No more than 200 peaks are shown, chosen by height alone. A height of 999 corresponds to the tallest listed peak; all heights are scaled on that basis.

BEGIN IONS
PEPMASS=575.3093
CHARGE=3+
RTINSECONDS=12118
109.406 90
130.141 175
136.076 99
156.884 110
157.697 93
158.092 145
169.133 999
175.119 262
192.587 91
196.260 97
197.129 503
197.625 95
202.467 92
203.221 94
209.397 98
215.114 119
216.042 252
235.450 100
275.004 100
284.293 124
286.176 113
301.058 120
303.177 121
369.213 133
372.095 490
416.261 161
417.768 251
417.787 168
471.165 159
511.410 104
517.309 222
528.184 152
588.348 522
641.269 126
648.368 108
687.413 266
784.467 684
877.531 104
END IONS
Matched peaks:
mz,ion
136.08,imm. Y
158.09,y1-NH3
169.13,int VP-CO
175.12,y1
197.13,int VP
215.11,y2-NH3
216.04,imm. Y(ph)
286.18,int ATL
301.06,int GY(ph)
303.18,y3
369.21,int PVAT
372.10,b3
416.26,y4
471.17,b4
517.31,y5
528.18,b5
588.35,y6
641.27,b6
687.41,y7
784.47,y8
Ranking:
1. AGY(ph)VGLVTVPVATLAGR [confident]
Mods: phosphorylation on Y3 | Molecular formula: C75H127N20O24P | Precursor error: -0.5 ppm | Share of listed intensity explained: 73% | Backbone bonds with an ion: 11 of 16 | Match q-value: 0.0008 | Source protein: Ras/Rap GTPase-activating protein SynGAP (Syngap1, F6SEU4) | Residues: 340-356 | Observed mass: 1722.906 Da | Residues the ladder does not order: A1-Y3, V7-V9, A15-G16

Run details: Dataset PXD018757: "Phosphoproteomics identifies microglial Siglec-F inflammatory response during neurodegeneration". Organism: Mus musculus. Experimental condition: method: TMT labelled, phosphopeptide enrichment, LC-MS/MS; extract: phosphotyrosine enrichment. The proteins were cleaved with trypsin. Acquired with HCD fragmentation.